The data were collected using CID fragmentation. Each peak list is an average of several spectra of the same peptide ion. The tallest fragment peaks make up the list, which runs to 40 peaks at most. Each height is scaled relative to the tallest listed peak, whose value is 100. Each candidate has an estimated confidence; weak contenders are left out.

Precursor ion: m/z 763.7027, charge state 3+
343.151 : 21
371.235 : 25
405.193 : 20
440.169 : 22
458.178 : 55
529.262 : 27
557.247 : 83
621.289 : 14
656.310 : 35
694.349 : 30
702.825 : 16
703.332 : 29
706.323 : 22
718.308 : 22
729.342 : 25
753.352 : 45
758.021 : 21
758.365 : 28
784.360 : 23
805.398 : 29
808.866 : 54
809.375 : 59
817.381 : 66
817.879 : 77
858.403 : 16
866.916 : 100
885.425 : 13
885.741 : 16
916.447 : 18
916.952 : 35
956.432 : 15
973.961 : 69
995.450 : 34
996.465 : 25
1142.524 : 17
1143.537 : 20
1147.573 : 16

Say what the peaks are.
mz,ion
371.235,y3 +PVR
694.349,y6 +GHE
809.375,y7 +N[+0.9840]
405.193,y7^2+
995.450,y8 +W
1142.524,y9 +F
621.289,y10^2+ +V
702.825,y11^2+ +Y
753.352,y12^2+ +T
817.381,y13^2+ +Q
866.916,y14^2+ +V
916.447,y15^2+ +V
973.961,y16^2+ +D
343.151,b4
458.178,b5 +D
557.247,b6 +V
656.310,b7 +V
784.360,b8 +Q
885.425,b9 +T
1147.573,b11 +YV
808.866,y13-NH3^2+
858.403,y14-NH3^2+
440.169,b5-H2O
758.021,precursor-NH3^3+
758.365,precursor-NH3^3+ iso1
817.879,y13^2+ iso1
916.952,y15^2+ iso1
996.465,y8 iso1
1143.537,y9 iso1

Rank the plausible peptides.
DGGLDVVQTYVFWN[+0.9840]GHEPVR (firm, 99%)

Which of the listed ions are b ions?
b4, b5, b6, b7, b8, b9 and b11.

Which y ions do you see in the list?
y3, y6, y7, y8, y9, y10, y11, y12, y13, y14, y15 and y16.

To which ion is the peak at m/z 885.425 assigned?
m/z 885.425 is assigned as b9, that is, the first 9 residues (DGGLDVVQT), charge 1+.